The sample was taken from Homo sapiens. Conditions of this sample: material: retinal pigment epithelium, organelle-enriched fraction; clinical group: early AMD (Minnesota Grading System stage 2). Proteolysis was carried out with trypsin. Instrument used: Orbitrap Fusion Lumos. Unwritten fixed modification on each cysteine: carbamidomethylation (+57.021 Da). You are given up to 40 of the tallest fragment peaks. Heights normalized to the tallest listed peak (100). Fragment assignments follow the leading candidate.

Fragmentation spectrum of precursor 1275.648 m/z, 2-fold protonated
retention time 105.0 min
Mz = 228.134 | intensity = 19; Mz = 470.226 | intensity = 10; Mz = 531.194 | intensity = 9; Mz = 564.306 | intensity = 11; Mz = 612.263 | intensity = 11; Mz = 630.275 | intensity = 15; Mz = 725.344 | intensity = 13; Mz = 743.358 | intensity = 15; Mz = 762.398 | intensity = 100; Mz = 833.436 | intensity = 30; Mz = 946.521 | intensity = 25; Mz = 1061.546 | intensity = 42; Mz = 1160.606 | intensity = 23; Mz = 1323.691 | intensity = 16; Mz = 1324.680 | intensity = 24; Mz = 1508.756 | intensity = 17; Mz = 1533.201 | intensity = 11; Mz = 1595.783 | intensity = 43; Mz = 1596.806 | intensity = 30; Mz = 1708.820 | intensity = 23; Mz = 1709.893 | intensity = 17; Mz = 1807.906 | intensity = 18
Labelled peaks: no ion series assigned
Match: unknown